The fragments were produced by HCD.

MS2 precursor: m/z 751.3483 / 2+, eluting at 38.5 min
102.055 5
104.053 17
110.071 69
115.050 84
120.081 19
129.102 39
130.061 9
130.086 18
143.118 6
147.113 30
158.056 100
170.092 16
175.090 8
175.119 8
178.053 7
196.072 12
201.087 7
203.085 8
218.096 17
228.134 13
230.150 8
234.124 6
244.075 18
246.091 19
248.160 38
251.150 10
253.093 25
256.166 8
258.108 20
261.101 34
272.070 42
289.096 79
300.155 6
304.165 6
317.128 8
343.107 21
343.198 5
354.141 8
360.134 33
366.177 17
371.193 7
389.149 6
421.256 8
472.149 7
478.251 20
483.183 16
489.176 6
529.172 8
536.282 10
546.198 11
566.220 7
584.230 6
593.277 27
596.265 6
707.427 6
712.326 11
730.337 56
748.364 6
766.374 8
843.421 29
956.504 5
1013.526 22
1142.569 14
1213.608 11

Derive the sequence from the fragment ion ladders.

From precursor m/z 751.3483 and charge 2+, the neutral mass comes to 1500.682 Da.

y series, read from the C-terminus, beginning at water plus a proton (19.018):
y1 147.113: +128.095 = K
y2 248.160: +101.047 = T
y4 478.251: +230.091 = a gap (could be E + T, or M + V, in either order)
y5 593.277: +115.026 = D
y6 730.337: +137.060 = H
y7 843.421: +113.084 = L/I
y8 956.504: +113.083 = L/I
y9 1013.526: +57.022 = G
y10 1142.569: +129.043 = E
y11 1213.608: +71.039 = A
Step from the last y ion to MH+: 288.08 = a gap (could be C(+57.02) + Q, in either order)

b ions: N-terminus first, starting mass one proton (1.007):
b1 158.056: +157.049 = N with the terminal +43.01
b2 289.096: +131.040 = M
b3 360.134: +71.038 = A
b4 489.176: +129.042 = E
b5 546.198: +57.022 = G

Combined: [Carbamyl]-NMAEGLLHD[gap 230.091]TK. These steps give only the mass of each gap. Read L as L or I.

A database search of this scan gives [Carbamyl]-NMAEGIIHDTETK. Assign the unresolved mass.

230.091: TE, 230.090 by calculation
Calculated mass 1500.688 Da; observed 1500.682 Da.

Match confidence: 0.90
Fragment annotation:
* 102.06 = imm(E)
* 104.05 = imm(M)
* 110.07 = imm(H)
* 129.10 = y1-18
* 130.06 = a1
* 130.09 = y1-17
* 147.11 = y1
* 158.06 = b1
* 175.09 = MA-28 internal
* 201.09 = AE internal
* 203.09 = MA internal
* 230.15 = y2-18
* 248.16 = y2
* 251.15 = IH internal
* 253.09 = HD internal
* 258.11 = AEG internal
* 261.10 = a2
* 272.07 = b2-17
* 289.10 = b2
* 300.16 = EGI internal
* 343.11 = b3-17
* 354.14 = HDT internal
* 360.13 = b3
* 366.18 = IHD internal
* 371.19 = AEGI internal
* 389.15 = MAEG internal
* 421.26 = GIIH internal
* 472.15 = b4-17
* 478.25 = y4
* 483.18 = HDTE internal
* 489.18 = b4
* 529.17 = b5-17
* 546.20 = b5
* 593.28 = y5
* 712.33 = y6-18
* 730.34 = y6
* 843.42 = y7
* 956.50 = y8
* 1013.53 = y9
* 1142.57 = y10
* 1213.61 = y11